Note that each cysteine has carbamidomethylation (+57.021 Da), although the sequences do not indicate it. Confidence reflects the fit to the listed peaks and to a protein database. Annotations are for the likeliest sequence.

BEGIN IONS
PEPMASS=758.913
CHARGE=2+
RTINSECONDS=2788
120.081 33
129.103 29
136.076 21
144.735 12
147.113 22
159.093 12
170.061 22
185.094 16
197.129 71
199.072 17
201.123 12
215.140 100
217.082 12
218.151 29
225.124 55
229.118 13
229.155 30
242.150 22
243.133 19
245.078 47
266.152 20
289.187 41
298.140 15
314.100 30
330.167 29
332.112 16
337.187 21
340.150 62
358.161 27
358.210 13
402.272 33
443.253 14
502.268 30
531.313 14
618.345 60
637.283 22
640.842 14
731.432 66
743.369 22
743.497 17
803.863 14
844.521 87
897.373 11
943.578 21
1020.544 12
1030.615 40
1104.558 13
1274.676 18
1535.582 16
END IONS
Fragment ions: 147.113 y1 +K, 218.151 y2 +A, 289.187 y3 +A, 402.272 y4 +I, 531.313 y5 +E, 618.345 y6 +S, 731.432 y7 +L, 844.521 y8 +L, 943.578 y9 +V, 1030.615 y10 +S, 1274.676 y12 +DE, 243.133 b2 +EL, 358.161 b3 +D, 129.103 y1-H2O, 201.123 y2-NH3, 225.124 b2-H2O, 340.150 b3-H2O, 215.140 a2, 330.167 a3, 199.072 int. ES-H2O, 217.082 int. ES, 229.118 int. LD, 245.078 int. DE, 314.100 int. DES-H2O, 332.112 int. DES, 443.253 int. LLSE
What it could be:
1. ELDESVLLSEIAAK 0.99
Modified residues: none; Elemental formula: C66H113N15O25; Backbone bonds with an ion: 12 of 13; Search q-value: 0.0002; Stretches of unproven order: E1-L2

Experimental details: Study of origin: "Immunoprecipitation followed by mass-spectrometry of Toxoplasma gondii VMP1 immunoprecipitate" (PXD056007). Organism of origin: Toxoplasma gondii RH. Sample conditions: strain: RH TIR1; material: tachyzoites grown in human foreskin fibroblasts; genotype: VMP1 auxin-inducible degron, HA-tagged; treatment: no auxin (IAA); time: 48 h post-infection; extract: anti-HA immunoprecipitate. Digested with trypsin. The fragmentation method was HCD, and the measurements were made on Q Exactive HF.